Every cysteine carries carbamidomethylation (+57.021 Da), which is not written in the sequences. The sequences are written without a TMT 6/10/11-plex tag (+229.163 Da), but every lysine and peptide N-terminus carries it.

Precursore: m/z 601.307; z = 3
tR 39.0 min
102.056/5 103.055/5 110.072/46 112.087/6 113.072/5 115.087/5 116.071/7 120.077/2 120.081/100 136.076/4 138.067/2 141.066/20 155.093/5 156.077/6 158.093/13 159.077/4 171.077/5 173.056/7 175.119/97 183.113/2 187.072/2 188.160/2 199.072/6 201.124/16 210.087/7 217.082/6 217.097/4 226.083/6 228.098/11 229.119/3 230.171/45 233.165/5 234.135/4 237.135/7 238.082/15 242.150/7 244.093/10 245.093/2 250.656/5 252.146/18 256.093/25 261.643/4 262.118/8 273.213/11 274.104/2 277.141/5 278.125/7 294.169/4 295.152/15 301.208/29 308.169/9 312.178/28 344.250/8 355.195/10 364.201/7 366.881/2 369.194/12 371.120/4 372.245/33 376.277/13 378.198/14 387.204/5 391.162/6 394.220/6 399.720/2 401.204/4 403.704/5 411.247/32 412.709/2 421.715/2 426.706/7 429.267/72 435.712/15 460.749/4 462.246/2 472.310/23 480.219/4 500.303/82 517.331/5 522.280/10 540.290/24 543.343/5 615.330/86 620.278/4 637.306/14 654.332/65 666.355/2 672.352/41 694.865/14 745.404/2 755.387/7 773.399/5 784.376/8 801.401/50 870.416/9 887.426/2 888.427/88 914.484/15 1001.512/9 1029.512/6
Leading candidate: AAGADGTDLFNEVHR, probability 99%
Explained intensity: 81%
Bond coverage: 14 of 14
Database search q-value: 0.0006
Source protein: Cytochrome b5 reductase 4 (Cyb5r4, Q3TDX8)
Residues: 99-113
Organism: Mus musculus
Neutral mass: 1800.899 Da
Fragment matches:
immonium F 120.081
y1 175.119
b8 888.427
b5 615.330
b4 500.303
b3 429.267
y5 654.332
y6 801.401
immonium H 110.072
intact tag 230.171
b6 672.352
b2 372.245
y3 411.247
b1 301.208
y2 312.178
internal DGT-H2O 256.093
y4 540.290
a4 472.310
internal GT-H2O 141.066
internal DL-CO 201.124
y7 914.484
y2-NH3 295.152
y5-NH3 637.306
y1-NH3 158.093
a1 273.213
y4-H2O 522.280
internal NE 244.093
b8-H2O 870.416
b9 1001.512
y6-NH3 784.376
internal FN 262.118
a2 344.250
b7-H2O 755.387
internal DG 173.056
internal VH 237.135
internal FNE 391.162
immonium R-NH3 112.087
internal NE-H2O 226.083
y3-NH3 394.220
y8 1029.512
internal TD-H2O 199.072
internal TD 217.082
b7 773.399
immonium E 102.056
internal GT 159.077
y4-H2O 2+ 261.643
internal NEVH 480.219
y6 2+ 401.204
y2-H2O 294.169
internal DL 229.119
internal DGT 274.104
a7 745.404
internal AD 187.072

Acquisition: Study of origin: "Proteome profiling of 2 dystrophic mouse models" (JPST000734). Origin (species): Mus musculus. Recorded for this sample: strain: C57BL/6 background; material: tibialis anterior muscle; health: mixed: healthy and Duchenne muscular dystrophy models; time: 16 weeks of age; multiplexed genotypes: wild type, mdx, mdx52 (3 mice each); fraction: IEF fraction 45. Digestion of the proteins employed trypsin. MS2 spectra: HCD, acquired on Q Exactive.